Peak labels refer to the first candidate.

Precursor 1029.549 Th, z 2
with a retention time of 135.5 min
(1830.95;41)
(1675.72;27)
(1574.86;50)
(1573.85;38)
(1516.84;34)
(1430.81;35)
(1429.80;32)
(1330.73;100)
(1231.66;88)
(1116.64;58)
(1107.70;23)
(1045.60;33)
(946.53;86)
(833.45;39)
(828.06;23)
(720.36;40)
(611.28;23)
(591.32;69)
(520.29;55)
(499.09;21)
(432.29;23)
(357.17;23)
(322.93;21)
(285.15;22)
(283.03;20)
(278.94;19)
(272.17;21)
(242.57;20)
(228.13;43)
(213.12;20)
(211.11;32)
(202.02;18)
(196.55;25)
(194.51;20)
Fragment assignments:
- 211.11: b2-NH3
- 228.13: b2
- 357.17: b3
- 520.29: y4
- 591.32: y5
- 611.28: b6-H2O
- 720.36: y6
- 833.45: y7
- 946.53: y8
- 1045.60: y9
- 1116.64: y10
- 1231.66: y11
- 1330.73: y12
- 1429.80: y13
- 1430.81: y13 isotope
- 1516.84: y14
- 1573.85: y15
- 1574.86: y15 isotope
- 1830.95: y17
Candidate peptides:
1. VQEQGSVVDAVILEAPFTR [99%]
Mods: none
Matched intensity: 74%
Protein: AB hydrolase-1 domain-containing protein (A0A671WL38)
Species: Sparus aurata

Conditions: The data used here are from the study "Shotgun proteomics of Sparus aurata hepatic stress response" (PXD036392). The sample derives from Sparus aurata. Peptides were produced with trypsin as the protease. Data acquired on Q Exactive.